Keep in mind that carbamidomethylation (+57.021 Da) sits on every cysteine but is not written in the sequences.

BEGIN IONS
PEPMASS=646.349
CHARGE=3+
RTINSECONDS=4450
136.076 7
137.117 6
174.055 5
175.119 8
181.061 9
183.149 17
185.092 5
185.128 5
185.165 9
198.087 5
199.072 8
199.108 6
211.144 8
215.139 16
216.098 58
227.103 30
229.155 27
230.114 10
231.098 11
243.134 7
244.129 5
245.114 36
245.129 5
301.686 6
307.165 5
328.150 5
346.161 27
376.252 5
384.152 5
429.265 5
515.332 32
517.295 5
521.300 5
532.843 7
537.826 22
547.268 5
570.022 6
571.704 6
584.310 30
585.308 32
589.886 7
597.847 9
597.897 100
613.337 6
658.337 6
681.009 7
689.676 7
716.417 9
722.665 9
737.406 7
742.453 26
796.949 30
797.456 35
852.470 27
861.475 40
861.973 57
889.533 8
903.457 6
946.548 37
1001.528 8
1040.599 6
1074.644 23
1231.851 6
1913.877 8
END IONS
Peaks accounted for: 175.12 y1 +R | 515.33 y5 | 742.45 y8 +GGI | 889.53 y9 +F | 946.55 y10 +G | 1074.64 y11 +K | 537.83 y11^2+ | 796.95 y16^2+ | 861.48 y17^2+ +E | 216.10 b2 +SQ | 716.42 y14-NH3^2+ | 852.47 y17-H2O^2+ | 198.09 b2-H2O | 199.07 b2-NH3 | 384.15 b4-H2O | 797.46 y16^2+ isotope | 861.97 y17^2+ isotope
Sequences that fit:
1) SQEGSQFVKGFGGIGGILR: 0.90
Molecular formula: C86H137N25O26; Theoretical neutral mass: 1936.0167 Da; Share of listed intensity explained: 43%; Source protein: Eukaryotic peptide chain release factor subunit 1 (ETF1, P62495); Stretches of unproven order: S1-Q2, G4-V8, G12-I14, G15-L18

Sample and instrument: Taxonomy: Homo sapiens. The study maps TNF-alpha signaling in A549 human lung carcinoma cells using SILAC-based quantitative proteomics: a phosphoproteome time course, ubiquitin remnant (diGly) profiling after 5 and 15 min TNF-alpha, and temporal pull-downs of the FLAG-TNF receptor signaling complex. A further SILAC pull-down compares the complex after SPATA2 knockdown with control siRNA. Each run holds a mix of SILAC-labelled conditions. Sample details: strain: A549; material: cells; treatment: TNF-alpha; extract: TiO2 phosphopeptide enrichment. Cleavage enzyme: trypsin. Fragmentation by HCD.